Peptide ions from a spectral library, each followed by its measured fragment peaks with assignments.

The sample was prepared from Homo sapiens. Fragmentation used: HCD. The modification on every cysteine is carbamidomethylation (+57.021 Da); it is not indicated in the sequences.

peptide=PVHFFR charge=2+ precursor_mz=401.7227
> 110.072	717 = Imm-H
> 115.087	43
> 120.082	388 = Imm-F
> 129.103	86
> 130.087	43
> 132.081	54
> 136.076	29
> 143.118	48
> 147.113	147
> 157.109	27 = y1-18
> 158.094	35 = y1-17
> 159.092	136
> 167.120	32
> 169.134	755 = a2
> 170.061	198
> 175.120	466 = y1
> 179.118	32 = b2-18
> 190.098	30
> 193.638	27
> 197.129	91 = b2
> 199.181	35
> 202.108	45
> 227.176	52
> 237.135	84 = int. VH
> 240.136	48
> 247.120	56
> 255.149	175
> 257.142	184 = int. HF-28
> 265.132	72
> 267.151	91
> 276.157	72
> 277.120	41
> 285.136	431 = int. HF
> 303.663	51 = y4^2+
> 305.161	71 = y2-17
> 308.652	45
> 322.189	294 = y2
> 414.195	66
> 444.398	36
> 452.232	56 = y3-17
> 454.280	167
> 455.279	272
> 469.258	908 = y3
> 502.328	55
> 521.602	46
> 589.299	45
> 606.317	1000 = y4
> 642.855	44
> 705.389	239 = y5
> 783.266	48
Confidence: near certain, 98%

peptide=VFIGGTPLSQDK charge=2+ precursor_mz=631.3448
> 110.072	65
> 120.081	410 = Imm-F
> 129.102	15 = y1-18
> 147.113	28 = y1
> 171.113	39 = int. IG
> 175.119	28
> 216.099	10 = int. SQ
> 219.150	863 = a2
> 223.155	18
> 230.115	11
> 233.165	87 = int. FI-28
> 247.145	1000 = b2
> 249.099	11
> 251.150	56
> 261.160	50 = int. FI
> 262.142	39 = y2
> 270.182	27
> 297.158	12
> 304.167	15
> 311.172	48 = int. LSQ-18
> 315.207	50
> 318.182	18 = int. FIG
> 329.181	63 = int. LSQ
> 350.148	12
> 360.229	82 = b3
> 367.175	14
> 368.157	86
> 372.189	10 = y3-18
> 389.257	32 = a4
> 390.200	30 = y3
> 409.223	16
> 417.249	16 = b4
> 444.225	14
> 453.247	13
> 477.231	116 = y4
> 481.244	16
> 499.271	52 = y10-18^2+
> 508.277	71 = y10^2+
> 515.280	53
> 515.780	121
> 522.306	42
> 541.264	32 = int. PLSQD
> 557.308	72 = b6-18
> 575.324	18 = b6
> 591.303	12
> 609.303	11
> 622.332	31
> 622.839	31
> 651.353	36
> 664.834	10
> 687.368	490 = y6
> 699.321	15
> 738.351	10
> 762.387	13
> 779.405	99
> 788.416	61 = y7
> 824.500	47
> 827.431	13 = y8-18
> 845.437	202 = y8
> 883.433	11
> 884.448	98 = y9-18
> 892.496	69
> 893.488	76
> 902.459	822 = y9
> 903.641	11
> 952.458	15
> 997.532	70 = y10-18
> 1015.543	504 = y10
> 1030.549	14
> 1031.531	27
> 1162.614	12 = y11
Confidence: near certain, 99%